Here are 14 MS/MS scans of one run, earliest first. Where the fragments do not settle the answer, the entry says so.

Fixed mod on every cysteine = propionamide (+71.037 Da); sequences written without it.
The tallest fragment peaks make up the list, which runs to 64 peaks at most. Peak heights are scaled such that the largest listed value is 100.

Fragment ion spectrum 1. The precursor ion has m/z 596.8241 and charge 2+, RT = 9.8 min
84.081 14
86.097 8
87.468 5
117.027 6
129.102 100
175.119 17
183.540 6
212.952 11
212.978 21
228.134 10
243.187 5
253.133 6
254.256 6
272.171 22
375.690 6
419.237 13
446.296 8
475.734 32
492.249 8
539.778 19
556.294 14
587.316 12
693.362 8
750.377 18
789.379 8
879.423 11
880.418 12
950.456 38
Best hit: LKAEGHHFPR as its M+1 isotope, 0.99
Bond coverage: 9 of 9
Taxon: Bos taurus
What each peak is: y1 175.119, y2 272.171, y3 419.237, y4 556.294, y5 693.362, y6 750.377, y6^2 375.690, y7 879.423, y8 950.456, y8^2 475.734, y9^2 539.778, prec-H2O^2 587.316, imm(K-NH3) 84.081, imm(L/I) 86.097, y7 iso1 880.418

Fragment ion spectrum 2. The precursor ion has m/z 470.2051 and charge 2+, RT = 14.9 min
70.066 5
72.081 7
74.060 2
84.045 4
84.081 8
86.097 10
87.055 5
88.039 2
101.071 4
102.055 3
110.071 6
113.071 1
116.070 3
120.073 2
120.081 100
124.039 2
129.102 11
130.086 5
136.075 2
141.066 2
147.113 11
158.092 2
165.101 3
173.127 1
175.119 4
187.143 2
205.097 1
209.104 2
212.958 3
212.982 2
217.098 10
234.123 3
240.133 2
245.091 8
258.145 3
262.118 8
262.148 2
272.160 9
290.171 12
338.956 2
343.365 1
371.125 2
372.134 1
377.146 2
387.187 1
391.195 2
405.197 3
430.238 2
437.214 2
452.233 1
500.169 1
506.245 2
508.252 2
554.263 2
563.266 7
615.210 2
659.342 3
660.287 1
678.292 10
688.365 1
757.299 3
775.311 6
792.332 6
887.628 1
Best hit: FNDGTDE(+14.02)K, 0.90
Bond coverage: 7 of 7
Taxon: Bos taurus
What each peak is: y1 147.113, y2 290.171, y3 405.197, y4 506.245, y5 563.266, y6 678.292, y7 792.332, b2 262.118, b3 377.146, y1-H2O 129.102, y1-NH3 130.086, y2-H2O 272.160, y3-H2O 387.187, y6-H2O 660.287, y7-NH3 775.311, b2-NH3 245.091, a2 234.123, imm(T) 74.060, imm(K-NH3) 84.081, imm(N) 87.055, imm(D) 88.039, imm(F) 120.081

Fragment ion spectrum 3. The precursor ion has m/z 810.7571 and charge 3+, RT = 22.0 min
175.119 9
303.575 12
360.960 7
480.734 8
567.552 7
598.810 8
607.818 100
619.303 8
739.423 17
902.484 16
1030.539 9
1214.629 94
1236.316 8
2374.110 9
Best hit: no peptide assigned

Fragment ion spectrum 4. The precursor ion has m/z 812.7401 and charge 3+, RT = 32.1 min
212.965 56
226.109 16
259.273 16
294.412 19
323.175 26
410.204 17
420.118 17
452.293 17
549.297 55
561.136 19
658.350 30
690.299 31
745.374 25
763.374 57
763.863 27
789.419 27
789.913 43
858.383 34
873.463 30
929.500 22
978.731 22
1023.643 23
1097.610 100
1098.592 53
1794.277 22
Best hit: TDKTDEPAPGPASAPAALSPEEKR as its M+1 isotope, 0.90
Bond coverage: 6 of 23
Taxon: Bos taurus
What each peak is: y5 658.350, y6 745.374, y8 929.500, y10 1097.610, y10^2 549.297, y16^2 789.419, y18^2 873.463, b6 690.299, b8 858.383, internal PGPAS 410.204

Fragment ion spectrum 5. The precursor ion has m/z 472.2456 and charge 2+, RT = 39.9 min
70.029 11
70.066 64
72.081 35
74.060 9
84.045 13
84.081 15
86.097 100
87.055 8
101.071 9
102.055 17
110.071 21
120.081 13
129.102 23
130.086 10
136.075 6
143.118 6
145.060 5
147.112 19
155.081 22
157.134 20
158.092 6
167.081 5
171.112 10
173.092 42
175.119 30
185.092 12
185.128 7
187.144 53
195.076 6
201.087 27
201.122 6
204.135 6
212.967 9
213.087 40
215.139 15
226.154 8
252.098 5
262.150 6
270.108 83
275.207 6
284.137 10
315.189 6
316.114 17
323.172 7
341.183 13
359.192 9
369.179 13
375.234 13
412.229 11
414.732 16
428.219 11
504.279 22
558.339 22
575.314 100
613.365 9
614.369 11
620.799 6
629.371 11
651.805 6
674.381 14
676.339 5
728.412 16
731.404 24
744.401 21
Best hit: (+27.99)-SPGVAELSR, 0.85
Bond coverage: 8 of 8
What each peak is: y1 175.119, y2 262.150, y3 375.234, y4 504.279, y5 575.314, y6 674.381, y7 731.404, y8^2 414.732, b2 213.087, b3 270.108, b4 369.179, y1-NH3 158.092, b2-H2O 195.076, b3-H2O 252.098, a2 185.092, a4 341.183, internal VA-CO 143.118, internal PG 155.081, internal VA 171.112, internal AE-CO 173.092, internal AE 201.087, internal LS 201.122, imm(P) 70.066, imm(V) 72.081, imm(E-H2O) 84.045, imm(L/I) 86.097, imm(E) 102.055

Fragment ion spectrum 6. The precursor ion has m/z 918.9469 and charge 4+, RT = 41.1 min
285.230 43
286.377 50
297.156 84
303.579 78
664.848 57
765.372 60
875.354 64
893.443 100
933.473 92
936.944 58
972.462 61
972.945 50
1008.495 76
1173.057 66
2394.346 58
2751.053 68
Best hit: SPPVASPEPAPAQVAEEAASPAAEDAGSDGSPGKSPSKK as its M+1 isotope, 0.60
What each peak is: y20^2 936.944, y21^2 972.462, b8 765.372, internal PAQ 297.156

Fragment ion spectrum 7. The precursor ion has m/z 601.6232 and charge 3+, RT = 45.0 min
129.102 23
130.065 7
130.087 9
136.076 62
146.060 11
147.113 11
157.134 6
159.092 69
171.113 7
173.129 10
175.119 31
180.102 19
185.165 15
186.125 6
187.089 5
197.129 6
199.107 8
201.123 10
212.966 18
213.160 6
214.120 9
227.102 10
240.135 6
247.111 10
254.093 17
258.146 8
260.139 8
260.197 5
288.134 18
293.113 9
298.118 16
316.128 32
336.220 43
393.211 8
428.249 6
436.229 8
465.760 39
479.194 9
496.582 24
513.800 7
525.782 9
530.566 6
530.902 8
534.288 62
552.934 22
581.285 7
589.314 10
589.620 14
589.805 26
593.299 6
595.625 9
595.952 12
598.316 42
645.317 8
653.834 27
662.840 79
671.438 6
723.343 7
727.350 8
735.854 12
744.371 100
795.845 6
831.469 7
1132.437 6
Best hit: (+27.99)-TWYEQHGSDLNLRR, 0.85
Bond coverage: 7 of 13
Taxon: Bos taurus
What each peak is: y1 175.119, y5 671.438, y5^2 336.220, y8^2 465.760, y9^2 534.288, y10^2 598.316, y11^2 662.840, y12^2 744.371, y12^3 496.582, b2 316.128, b3 479.194, b9 1132.437, y7-H2O^2 428.249, y9-NH3^2 525.782, y10-H2O^2 589.314, y10-NH3^2 589.805, y11-H2O^2 653.834, y12-NH3^2 735.854, b2-H2O 298.118, a2 288.134, prec-H2O^3 595.625, prec-NH3^3 595.952, internal YE 293.113, imm(Y) 136.076, imm(W) 159.092

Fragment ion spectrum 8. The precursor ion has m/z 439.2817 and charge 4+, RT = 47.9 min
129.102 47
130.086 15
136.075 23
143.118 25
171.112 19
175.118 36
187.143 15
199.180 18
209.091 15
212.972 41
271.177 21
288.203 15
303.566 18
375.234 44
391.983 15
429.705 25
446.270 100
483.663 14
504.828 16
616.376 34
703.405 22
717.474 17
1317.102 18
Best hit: VKKVAIIGAGISGLASIR as its M+1 isotope, 0.90
Bond coverage: 6 of 17
Taxon: Bos taurus
What each peak is: y1 175.118, y2 288.203, y3 375.234, y4 446.270, y6 616.376, y7 703.405, y2-NH3 271.177, internal VA-CO 143.118, internal VA 171.112

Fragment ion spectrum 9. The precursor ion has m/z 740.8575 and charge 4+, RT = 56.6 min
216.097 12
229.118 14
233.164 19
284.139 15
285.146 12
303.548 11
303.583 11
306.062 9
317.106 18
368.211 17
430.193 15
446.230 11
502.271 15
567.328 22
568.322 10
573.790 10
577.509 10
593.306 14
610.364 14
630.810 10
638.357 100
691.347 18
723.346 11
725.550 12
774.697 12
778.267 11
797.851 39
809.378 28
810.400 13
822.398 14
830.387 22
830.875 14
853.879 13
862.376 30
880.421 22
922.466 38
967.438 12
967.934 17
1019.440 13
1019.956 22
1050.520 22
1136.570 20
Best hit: RAEPLAPWSQVEGM(+15.99)EDWEKESALQR as its M+2 isotope, 0.85
Bond coverage: 8 of 24
Taxon: Bos taurus
What each peak is: y9^2 573.790, y13^2 797.851, y14^2 862.376, y17^2 1019.440, b5 567.328, b6 638.357, b7^2 368.211, b10 1136.570, y14-NH3^2 853.879, y16-NH3^2 967.438, a6 610.364, y16-NH3^2 iso1 967.934

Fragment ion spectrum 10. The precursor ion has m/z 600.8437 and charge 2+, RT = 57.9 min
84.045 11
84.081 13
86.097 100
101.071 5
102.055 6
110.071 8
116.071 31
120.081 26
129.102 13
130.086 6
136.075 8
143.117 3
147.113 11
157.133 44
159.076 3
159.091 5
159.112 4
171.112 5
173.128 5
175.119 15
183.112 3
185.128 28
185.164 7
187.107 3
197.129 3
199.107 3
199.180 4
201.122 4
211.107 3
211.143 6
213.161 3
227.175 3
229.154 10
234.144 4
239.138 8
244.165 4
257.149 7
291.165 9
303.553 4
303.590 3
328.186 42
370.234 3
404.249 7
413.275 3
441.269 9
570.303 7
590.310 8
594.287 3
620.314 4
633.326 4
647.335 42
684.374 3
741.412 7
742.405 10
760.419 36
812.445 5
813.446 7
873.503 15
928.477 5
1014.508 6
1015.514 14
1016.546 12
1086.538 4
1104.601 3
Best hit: AIE(+14.02)ILGGELGSK, 0.90
Bond coverage: 9 of 11
Taxon: Bos taurus
What each peak is: y1 147.113, y2 234.144, y3 291.165, y4 404.249, y6 590.310, y7 647.335, y8 760.419, y9 873.503, y10 1016.546, b2 185.128, b3 328.186, b4 441.269, y1-H2O 129.102, y1-NH3 130.086, y8-H2O 742.405, a2 157.133, a4 413.275, internal LG-CO 143.117, internal LG 171.112, internal IL-CO 199.180, internal IL 227.175, internal IE(+14.02)-CO 229.154, internal IE(+14.02)-H2O 239.138, internal IE(+14.02) 257.149, internal IE(+14.02)I 370.234, imm(E-H2O) 84.045, imm(K-NH3) 84.081, imm(L/I) 86.097, imm(E) 102.055

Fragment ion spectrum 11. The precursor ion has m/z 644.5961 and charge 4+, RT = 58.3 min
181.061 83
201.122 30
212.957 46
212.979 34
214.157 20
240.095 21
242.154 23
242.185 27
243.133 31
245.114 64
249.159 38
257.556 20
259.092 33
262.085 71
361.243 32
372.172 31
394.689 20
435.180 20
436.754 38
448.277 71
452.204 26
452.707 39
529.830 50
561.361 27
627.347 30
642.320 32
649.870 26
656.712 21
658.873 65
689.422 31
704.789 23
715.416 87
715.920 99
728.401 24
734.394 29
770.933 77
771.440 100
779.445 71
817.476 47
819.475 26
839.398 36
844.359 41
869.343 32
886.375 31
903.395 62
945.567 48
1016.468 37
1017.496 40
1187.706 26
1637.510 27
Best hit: NM(+15.99)IREQDLQLEELKQQISTLK as its M+2 isotope, 0.99
Bond coverage: 14 of 20
Taxon: Bos taurus
What each peak is: y3 361.243, y4 448.277, y5 561.361, y6 689.422, y7 817.476, y8 945.567, y9^2 529.830, y10 1187.706, y11^2 658.873, y12^2 715.416, y13^2 779.445, y19^3 771.440, b2 262.085, b6^2 394.689, b7 903.395, b7^2 452.204, b8 1016.468, y2-H2O 242.185, y11-H2O^2 649.870, y13-NH3^2 770.933, b7-CH4SO 839.398, b7-NH3 886.375, internal IS 201.122, internal LE 243.133, internal EE 259.092, b7^2 iso1 452.707, y12^2 iso1 715.920

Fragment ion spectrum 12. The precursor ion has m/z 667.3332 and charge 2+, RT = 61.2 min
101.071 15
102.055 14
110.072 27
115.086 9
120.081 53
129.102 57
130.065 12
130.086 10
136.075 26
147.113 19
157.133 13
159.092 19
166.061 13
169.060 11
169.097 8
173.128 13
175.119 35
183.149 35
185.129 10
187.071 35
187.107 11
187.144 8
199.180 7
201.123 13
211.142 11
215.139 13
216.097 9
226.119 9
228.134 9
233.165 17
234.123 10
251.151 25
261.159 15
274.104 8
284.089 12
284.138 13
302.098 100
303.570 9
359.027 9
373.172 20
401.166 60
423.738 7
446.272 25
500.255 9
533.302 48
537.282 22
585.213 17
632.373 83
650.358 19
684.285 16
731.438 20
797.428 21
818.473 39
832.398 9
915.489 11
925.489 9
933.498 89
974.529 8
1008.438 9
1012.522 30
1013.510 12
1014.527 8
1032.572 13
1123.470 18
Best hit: (+27.99)-SADVDSVVSGTLR, 0.85
Bond coverage: 9 of 12
What each peak is: y1 175.119, y4 446.272, y5 533.302, y6 632.373, y7 731.438, y8 818.473, y9 933.498, y10 1032.572, b2 187.071, b3 302.098, b4 401.166, y9-H2O 915.489, b2-H2O 169.060, b3-H2O 284.089, b6-H2O 585.213, b7-H2O 684.285, a3 274.104, a4 373.172, internal SV-H2O 169.097, internal SV 187.107, internal TL-CO 187.144, internal TL 215.139

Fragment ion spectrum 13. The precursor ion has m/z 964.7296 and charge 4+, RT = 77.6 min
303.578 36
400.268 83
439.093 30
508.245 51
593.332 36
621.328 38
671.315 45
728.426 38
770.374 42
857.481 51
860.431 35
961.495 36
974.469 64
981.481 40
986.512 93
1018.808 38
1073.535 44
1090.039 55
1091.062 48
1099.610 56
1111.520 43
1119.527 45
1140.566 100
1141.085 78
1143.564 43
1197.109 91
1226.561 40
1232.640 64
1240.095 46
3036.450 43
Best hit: VVDN(+0.98)PIYLSDM(+15.99)GAALTGAESHELQEVLEETNIPKR, 0.60; alternatively VVDNPIYLSDM(+15.99)GAALTGAESHELQEVLEETNIPKR as its M+1 isotope, 0.30
Taxon: Bos taurus
What each peak is for the leading candidate: y3 400.268, y6 728.426, y7 857.481, y8 986.512, y9 1099.610, y16^2 961.495, y19^2 1090.039, y20^2 1140.566, y21^2 1197.109, y22^2 1232.640, y28-H2O 3036.450, b5-H2O 508.245, b6-H2O 621.328

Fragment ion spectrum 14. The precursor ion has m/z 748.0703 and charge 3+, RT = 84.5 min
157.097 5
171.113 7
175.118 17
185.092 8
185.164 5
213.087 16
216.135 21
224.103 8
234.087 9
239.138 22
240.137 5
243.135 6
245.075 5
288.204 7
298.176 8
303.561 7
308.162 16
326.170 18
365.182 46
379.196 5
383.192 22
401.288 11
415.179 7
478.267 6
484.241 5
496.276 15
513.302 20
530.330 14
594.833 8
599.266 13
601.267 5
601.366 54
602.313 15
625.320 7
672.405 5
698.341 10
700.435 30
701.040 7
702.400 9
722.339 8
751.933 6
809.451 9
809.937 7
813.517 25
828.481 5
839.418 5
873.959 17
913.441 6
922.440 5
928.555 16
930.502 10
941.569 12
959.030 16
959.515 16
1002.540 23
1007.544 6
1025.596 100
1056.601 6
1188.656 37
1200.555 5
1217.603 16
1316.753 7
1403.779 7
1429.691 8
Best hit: (+27.99)-LPSGLEDVSKYPDLVAELLR, 0.85
Bond coverage: 19 of 19
Taxon: Bos taurus
What each peak is: y1 175.118, y2 288.204, y3 401.288, y4 530.330, y5 601.366, y6 700.435, y7 813.517, y8 928.555, y9 1025.596, y9^2 513.302, y10 1188.656, y10^2 594.833, y11 1316.753, y12 1403.779, y12^2 702.400, y13^2 751.933, y14^2 809.451, y15^2 873.959, y16^2 930.502, y17^2 959.030, y18^2 1002.540, y19^3 701.040, b2 239.138, b3 326.170, b4 383.192, b5 496.276, b6 625.320, b8 839.418, b11 1217.603, b13 1429.691, b3-H2O 308.162, b4-H2O 365.182, b5-H2O 478.267, b7-H2O 722.339, a3 298.176, internal PS-CO 157.097, internal GL 171.113, internal PS 185.092, internal PD 213.087, internal SK 216.135, internal LE 243.135, internal ED 245.075, internal SKY 379.196, internal GLED 415.179, internal PSGLE 484.241, internal PSGLED 599.266

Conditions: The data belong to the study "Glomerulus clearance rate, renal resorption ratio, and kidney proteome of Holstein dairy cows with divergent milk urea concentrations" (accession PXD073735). The sample was taken from Bos taurus. The study asks why Holstein dairy cows with high milk urea concentrations have lower renal clearance of urea, uric acid and creatinine. It compares renal clearance and the kidney cortex and medulla proteome of 9 high-milk-urea cows with 9 low-milk-urea cows kept on the same diet. Experimental condition: strain: German Holstein; material: kidney cortex and medulla; medium: total mixed ration, 15% crude protein. Digestion enzyme: trypsin. Spectra from Q Exactive HF.